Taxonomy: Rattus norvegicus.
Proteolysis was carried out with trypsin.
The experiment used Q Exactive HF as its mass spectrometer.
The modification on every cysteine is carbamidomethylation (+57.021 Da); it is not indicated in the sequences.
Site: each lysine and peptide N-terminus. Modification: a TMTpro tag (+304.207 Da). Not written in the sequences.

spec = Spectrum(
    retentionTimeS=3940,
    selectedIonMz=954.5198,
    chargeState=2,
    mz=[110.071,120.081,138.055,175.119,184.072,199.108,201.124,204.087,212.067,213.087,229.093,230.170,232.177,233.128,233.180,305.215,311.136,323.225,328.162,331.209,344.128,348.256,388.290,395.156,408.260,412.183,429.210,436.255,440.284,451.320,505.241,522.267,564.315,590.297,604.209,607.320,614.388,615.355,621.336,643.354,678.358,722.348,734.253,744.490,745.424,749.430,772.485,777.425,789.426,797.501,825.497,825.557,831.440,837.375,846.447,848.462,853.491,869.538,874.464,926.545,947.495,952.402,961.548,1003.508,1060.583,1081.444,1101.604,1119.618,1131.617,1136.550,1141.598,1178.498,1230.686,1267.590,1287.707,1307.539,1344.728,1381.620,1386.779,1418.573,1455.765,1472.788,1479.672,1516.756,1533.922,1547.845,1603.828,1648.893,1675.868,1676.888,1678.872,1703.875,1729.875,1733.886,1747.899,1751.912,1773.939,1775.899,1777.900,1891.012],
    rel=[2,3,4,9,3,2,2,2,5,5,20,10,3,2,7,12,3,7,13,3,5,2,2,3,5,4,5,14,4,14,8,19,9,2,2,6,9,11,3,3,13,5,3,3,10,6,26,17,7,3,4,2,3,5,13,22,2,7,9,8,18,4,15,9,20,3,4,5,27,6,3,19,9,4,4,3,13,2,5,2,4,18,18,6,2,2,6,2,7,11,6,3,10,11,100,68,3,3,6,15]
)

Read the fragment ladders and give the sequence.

The precursor is at m/z 954.5198, its charge is 2+, and its neutral mass is 1907.025 Da.

We read the y series from the C-terminus, starting from water plus a proton (19.018):
y1 175.119: +156.101 = R
y? 522.267: +347.148 = unidentified residues
y? 621.336: +99.069 = V
y? 789.426: +168.090 = a gap that may be A + P (this step gives no order)
y? 846.447: +57.021 = G
y? 947.495: +101.048 = T
y? 1060.583: +113.088 = L/I
y? 1131.617: +71.034 = A
y? 1230.686: +99.069 = V
y? 1344.728: +114.042 = N
y? 1472.788: +128.060 = Q
From the end of the y ladder to the whole peptide (MH+): 435.24 = M with the terminal +304.21

The b series is read from the N-terminus and starts from a proton (1.007):
b1 436.255: +435.248 = M with the terminal +304.21
b2 564.315: +128.060 = Q
b3 678.358: +114.043 = N
b4 777.425: +99.067 = V
b5 848.462: +71.037 = A
b6 961.548: +113.086 = L/I
b8 1119.618: +158.070 = a gap that may be A + S, or G + T (this step gives no order)
b10 1287.707: +168.089 = a gap that may be A + P (this step gives no order)
b11 1386.779: +99.072 = V

These steps get as far as MQNVALTG<gap 168.089>V<gap 347.148>R, leaving the gaps open. Leu and Ile weigh the same, so both are written L.

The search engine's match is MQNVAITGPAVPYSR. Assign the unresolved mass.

PA weighs 168.090, for the gap of 168.089.
PYS weighs 347.148, for the gap of 347.148.
Calculated mass 1907.026 Da; observed 1907.025 Da.

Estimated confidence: very strong
Explained peaks: y1 at 175.12, tag ion at 305.22, a1 at 408.26, b1 at 436.26, y4-NH3 at 505.24, y4 at 522.27, b2 at 564.32, y5 at 621.34, b3 at 678.36, a4 at 749.43, b4 at 777.43, y7 at 789.43, b5-NH3 at 831.44, y8 at 846.45, b5 at 848.46, y9 at 947.50, b6 at 961.55, y10 at 1060.58, b8-H2O at 1101.60, b8 at 1119.62, y11 at 1131.62, y12 at 1230.69, b10 at 1287.71, y13 at 1344.73, b11 at 1386.78, y14-NH3 at 1455.77, y14 at 1472.79